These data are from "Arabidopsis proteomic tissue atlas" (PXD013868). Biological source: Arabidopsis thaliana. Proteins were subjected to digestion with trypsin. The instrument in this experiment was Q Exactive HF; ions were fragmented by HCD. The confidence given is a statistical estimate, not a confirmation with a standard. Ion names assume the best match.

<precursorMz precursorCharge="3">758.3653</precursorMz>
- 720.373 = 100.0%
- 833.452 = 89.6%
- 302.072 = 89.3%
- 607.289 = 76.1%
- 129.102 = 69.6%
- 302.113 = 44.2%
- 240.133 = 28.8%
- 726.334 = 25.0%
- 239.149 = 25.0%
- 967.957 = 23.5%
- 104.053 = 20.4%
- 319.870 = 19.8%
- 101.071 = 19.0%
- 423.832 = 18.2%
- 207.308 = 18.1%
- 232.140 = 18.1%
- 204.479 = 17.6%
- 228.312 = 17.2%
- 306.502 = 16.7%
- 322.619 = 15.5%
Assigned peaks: y6 720.373 | y7 833.452 | y5 607.289 | y1-H2O 129.102 | b2-NH3 240.133 | b6 726.334 | b2-H2O 239.149 | Q immonium 101.071
Hits:
- KQPNEEQQEDDVIITTEEK	60%
- anything else	40%